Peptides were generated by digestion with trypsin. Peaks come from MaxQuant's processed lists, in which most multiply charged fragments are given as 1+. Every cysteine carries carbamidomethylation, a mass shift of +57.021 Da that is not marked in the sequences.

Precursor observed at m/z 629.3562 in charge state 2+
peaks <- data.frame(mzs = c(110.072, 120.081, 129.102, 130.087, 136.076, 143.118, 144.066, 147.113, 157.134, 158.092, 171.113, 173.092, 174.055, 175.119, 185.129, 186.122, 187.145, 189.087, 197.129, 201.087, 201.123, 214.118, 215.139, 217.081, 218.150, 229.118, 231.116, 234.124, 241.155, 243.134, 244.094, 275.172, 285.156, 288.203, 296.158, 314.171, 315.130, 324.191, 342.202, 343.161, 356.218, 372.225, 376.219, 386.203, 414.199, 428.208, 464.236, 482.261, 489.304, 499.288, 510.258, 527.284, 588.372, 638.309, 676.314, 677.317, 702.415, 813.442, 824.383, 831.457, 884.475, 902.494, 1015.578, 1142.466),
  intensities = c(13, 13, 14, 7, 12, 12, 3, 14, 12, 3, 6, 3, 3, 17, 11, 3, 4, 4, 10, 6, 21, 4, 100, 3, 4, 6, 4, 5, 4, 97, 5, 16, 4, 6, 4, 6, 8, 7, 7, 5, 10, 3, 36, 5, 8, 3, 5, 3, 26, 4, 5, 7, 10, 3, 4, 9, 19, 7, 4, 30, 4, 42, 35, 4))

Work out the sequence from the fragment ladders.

Taking the precursor at m/z 629.3562 with its charge of 2+, we get a neutral mass of 1256.698 Da.

y ladder, starting at 19.018 for water plus a proton, read from the C-terminus:
y1 147.113: +128.095 = K
y2 218.150: +71.037 = A
y3 275.172: +57.022 = G
y4 376.219: +101.047 = T
y5 489.304: +113.085 = L/I
y6 588.372: +99.068 = V
y7 702.415: +114.043 = N
y8 831.457: +129.042 = E
y9 902.494: +71.037 = A
y10 1015.578: +113.084 = L/I
The whole peptide (MH+) lies 242.13 above the last y ion, matching tentatively E + L/I, or K + N, order unknown

Start at 1.007 (a proton) and follow the b series from the N-terminus:
b2 243.134: +242.127 = tentatively E + L/I, or K + N, order unknown
b3 356.218: +113.084 = L/I

These steps get as far as (242.127 Da)LAENVLTGAK, leaving the gaps open. Any L could be I.

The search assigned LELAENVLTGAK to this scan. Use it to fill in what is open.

LE accounts for the 242.127 gap (calc. 242.127).
The whole peptide comes to 1256.698 Da, against 1256.698 measured.

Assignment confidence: very high, 99%
Interpreted peaks: y1-H2O at 129.102 | y1-NH3 at 130.087 | y1 at 147.113 | int(LA-CO) at 157.134 | int(AE-CO) at 173.092 | int(LA) at 185.129 | int(NV-CO) at 186.122 | int(AE) at 201.087 | y2-NH3 at 201.123 | int(NV) at 214.118 | a2 at 215.139 | y2 at 218.150 | b2 at 243.134 | int(EN) at 244.094 | y3 at 275.172 | int(ELA) at 314.171 | int(AEN) at 315.130 | int(ENV) at 343.161 | b3 at 356.218 | y4 at 376.219 | int(AENV) at 414.199 | y5 at 489.304 | y10-H2O 2+ at 499.288 | y6 at 588.372 | y7 at 702.415 | y8-H2O at 813.442 | y8 at 831.457 | y9 at 902.494 | y10 at 1015.578